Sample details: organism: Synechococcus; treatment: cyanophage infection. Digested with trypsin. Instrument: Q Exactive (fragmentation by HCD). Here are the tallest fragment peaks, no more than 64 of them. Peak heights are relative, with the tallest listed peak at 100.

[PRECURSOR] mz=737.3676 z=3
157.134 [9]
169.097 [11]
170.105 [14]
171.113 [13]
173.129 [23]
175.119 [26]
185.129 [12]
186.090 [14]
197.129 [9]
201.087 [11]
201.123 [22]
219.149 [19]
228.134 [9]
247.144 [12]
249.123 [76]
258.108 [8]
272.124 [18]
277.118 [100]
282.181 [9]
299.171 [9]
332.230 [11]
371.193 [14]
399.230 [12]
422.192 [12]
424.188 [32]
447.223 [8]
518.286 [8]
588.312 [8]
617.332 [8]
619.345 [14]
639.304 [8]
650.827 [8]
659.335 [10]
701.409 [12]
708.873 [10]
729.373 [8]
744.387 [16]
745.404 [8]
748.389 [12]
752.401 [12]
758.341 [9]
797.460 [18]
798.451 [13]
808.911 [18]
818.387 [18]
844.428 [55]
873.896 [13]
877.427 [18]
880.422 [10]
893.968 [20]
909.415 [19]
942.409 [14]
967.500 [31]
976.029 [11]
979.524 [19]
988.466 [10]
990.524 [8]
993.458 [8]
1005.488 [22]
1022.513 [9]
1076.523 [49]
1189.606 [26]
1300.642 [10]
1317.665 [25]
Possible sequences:
- FEFVAEAVQLAQEETGEK[+57.0215]K (less likely, 35%)
Peak annotations: 332.230 [y2 +K[+57.0215]K], 619.345 [y5 +TGE], 748.389 [y6 +E], 877.427 [y7 +E], 1005.488 [y8 +Q], 1076.523 [y9 +A], 1189.606 [y10 +L], 1317.665 [y11 +Q], 659.335 [y11^2], 708.873 [y12^2 +V], 744.387 [y13^2 +A], 808.911 [y14^2 +E], 844.428 [y15^2 +A], 893.968 [y16^2 +V], 967.500 [y17^2 +F], 277.118 [b2 +FE], 424.188 [b3 +F], 988.466 [y8-NH3], 1300.642 [y11-NH3], 650.827 [y11-NH3^2], 249.123 [a2], 157.134 [internal-LA-CO], 171.113 [internal-VA], 185.129 [internal-LA], 201.087 [internal-AE], 219.149 [internal-FV-CO], 228.134 [internal-VQ], 247.144 [internal-FV], 258.108 [internal-QE], 272.124 [internal-AEA], 299.171 [internal-AVQ], 371.193 [internal-VAEA], 447.223 [internal-EFVA]